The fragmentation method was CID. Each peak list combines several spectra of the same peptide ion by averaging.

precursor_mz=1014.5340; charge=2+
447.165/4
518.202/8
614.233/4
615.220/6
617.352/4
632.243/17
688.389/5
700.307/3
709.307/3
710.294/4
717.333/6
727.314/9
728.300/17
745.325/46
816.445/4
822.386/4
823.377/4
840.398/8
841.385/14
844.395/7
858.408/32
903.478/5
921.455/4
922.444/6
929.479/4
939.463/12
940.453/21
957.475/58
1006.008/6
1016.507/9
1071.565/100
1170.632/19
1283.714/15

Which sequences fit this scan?
STEEANILVPASQASNVIGK
Confidence: 99%
Could also be: none found

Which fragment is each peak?
  617.352 y6
  688.389 y7
  816.445 y8
  903.478 y9
  1071.565 y11
  1170.632 y12
  1283.714 y13
  447.165 b4
  518.202 b5
  632.243 b6
  745.325 b7
  858.408 b8
  957.475 b9
  614.233 b6-18
  615.220 b6-17
  727.314 b7-18
  728.300 b7-17
  840.398 b8-18
  841.385 b8-17
  939.463 b9-18
  940.453 b9-17
  717.333 a7
  929.479 a9
  1006.008 p-17^2+